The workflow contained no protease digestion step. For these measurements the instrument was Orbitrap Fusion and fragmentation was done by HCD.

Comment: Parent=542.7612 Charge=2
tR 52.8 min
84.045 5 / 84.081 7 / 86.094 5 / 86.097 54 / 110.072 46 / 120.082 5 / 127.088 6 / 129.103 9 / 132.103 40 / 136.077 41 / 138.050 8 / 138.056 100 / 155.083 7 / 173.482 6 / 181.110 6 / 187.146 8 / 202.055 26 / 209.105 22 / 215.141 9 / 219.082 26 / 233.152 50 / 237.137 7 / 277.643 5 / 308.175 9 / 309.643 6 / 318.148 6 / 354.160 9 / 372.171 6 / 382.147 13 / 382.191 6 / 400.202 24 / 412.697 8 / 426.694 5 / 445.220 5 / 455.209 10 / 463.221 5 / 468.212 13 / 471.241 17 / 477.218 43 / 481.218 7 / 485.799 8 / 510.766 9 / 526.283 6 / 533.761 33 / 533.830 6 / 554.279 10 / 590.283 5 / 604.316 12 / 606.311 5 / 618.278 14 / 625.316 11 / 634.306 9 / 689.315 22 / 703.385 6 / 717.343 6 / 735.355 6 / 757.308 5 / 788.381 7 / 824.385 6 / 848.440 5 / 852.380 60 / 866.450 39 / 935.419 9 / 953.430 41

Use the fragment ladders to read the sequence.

The precursor has m/z 542.7612 and charge 2+, which gives a neutral mass of 1083.508 Da.

y-ion ladder, read starting at the C-terminus, from H2O plus a proton (19.018):
y1 132.103: +113.085 = L/I
y2 233.152: +101.049 = T
y? 604.316: +371.164 = an unresolved gap
y? 703.385: +99.069 = V
y? 866.450: +163.065 = Y
MH+ exceeds the last y ion by 218.07, corresponding to a mass that would fit A + M(+15.99), or M + S

b ladder as read from the N-terminus, with a proton (1.007) as the base:
b2 219.082: +218.075 = a mass that would fit A + M(+15.99), or M + S
b3 382.147: +163.065 = Y
b4 481.218: +99.071 = V
b5 618.278: +137.060 = H
b6 689.315: +71.037 = A
b7 852.380: +163.065 = Y
b8 953.430: +101.050 = T
Interval from the last b ion to the full peptide (MH+ less H2O): 113.07 = L/I

Combined: <218.075>YVHAYTL. These steps give only the mass of each gap. Leu and Ile weigh the same, so both are written L.

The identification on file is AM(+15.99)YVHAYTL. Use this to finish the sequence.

218.075 Da is AM(+15.99), whose residues add up to 218.073.
Its calculated mass is 1083.506 Da, and the precursor gives 1083.508.

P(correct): 99%
Annotated peaks:
immonium L/I 86.10
immonium H 110.07
y1 132.10
immonium Y 136.08
b2-CH4SO 155.08
internal HA-CO 181.11
internal HA 209.11
y2-H2O 215.14
b2 219.08
y2 233.15
internal VH 237.14
internal VHA 308.18
b5^2 309.64
b3-CH4SO 318.15
internal HAY 372.17
b3 382.15
internal YVH 400.20
b7^2 426.69
b8-H2O^2 468.21
internal YVHA 471.24
b8^2 477.22
b4 481.22
parent-CH4SO^2 510.77
parent-H2O^2 533.76
b5-CH4SO 554.28
a5 590.28
y5 604.32
b5 618.28
b6-CH4SO 625.32
b6 689.32
y6 703.39
b7-CH4SO 788.38
a7 824.39
y7-H2O 848.44
b7 852.38
y7 866.45
b8-H2O 935.42
b8 953.43